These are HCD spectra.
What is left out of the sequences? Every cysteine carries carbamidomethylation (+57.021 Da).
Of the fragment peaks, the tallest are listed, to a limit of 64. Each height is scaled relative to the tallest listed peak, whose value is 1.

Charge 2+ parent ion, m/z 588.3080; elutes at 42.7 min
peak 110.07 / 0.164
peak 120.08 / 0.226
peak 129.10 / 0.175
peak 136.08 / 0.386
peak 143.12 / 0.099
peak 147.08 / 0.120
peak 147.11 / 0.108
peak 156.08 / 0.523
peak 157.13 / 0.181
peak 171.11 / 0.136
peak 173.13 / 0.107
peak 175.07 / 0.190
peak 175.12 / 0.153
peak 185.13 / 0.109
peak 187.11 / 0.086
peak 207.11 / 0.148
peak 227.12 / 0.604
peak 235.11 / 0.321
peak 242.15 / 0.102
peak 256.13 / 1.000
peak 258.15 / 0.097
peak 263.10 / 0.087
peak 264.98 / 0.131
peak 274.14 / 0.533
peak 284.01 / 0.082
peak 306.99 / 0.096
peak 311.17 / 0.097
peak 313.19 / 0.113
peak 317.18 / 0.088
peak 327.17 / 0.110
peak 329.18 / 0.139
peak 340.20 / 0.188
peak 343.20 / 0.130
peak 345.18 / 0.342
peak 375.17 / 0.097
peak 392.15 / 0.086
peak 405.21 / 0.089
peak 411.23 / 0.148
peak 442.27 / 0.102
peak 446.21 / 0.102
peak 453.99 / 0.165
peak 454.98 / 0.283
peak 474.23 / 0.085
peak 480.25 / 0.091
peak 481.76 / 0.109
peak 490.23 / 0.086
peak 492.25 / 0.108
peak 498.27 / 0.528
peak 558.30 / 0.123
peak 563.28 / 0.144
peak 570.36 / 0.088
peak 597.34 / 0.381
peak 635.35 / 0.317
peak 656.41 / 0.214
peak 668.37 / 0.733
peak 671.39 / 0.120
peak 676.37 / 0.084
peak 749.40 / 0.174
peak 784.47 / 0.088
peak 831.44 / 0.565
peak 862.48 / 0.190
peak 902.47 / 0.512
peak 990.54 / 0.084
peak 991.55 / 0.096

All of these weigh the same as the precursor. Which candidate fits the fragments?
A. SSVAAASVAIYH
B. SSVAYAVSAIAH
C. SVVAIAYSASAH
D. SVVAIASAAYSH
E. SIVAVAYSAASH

The answer is B, SSVAYAVSAIAH. Ion matches (b and y): 6 for A, 12 for B, 4 for C, 2 for D and 2 for E.

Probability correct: 0.99
Matched peaks:
110.07  imm H
136.08  imm Y
143.12  VA-CO internal
147.08  a2
156.08  y1
157.13  AI-CO internal
171.11  VA internal
175.07  b2
185.13  AI internal
187.11  SV internal
207.11  AY-CO internal
227.12  y2
235.11  AY internal
256.13  b3-H2O
258.15  SVA internal
274.14  b3
317.18  a4
327.17  b4-H2O
329.18  AVSA internal
340.20  y3
343.20  SAIA internal
345.18  b4
405.21  VAYA internal
411.23  y4
480.25  y5-H2O
490.23  b5-H2O
498.27  y5
597.34  y6
668.37  y7
831.44  y8
902.47  y9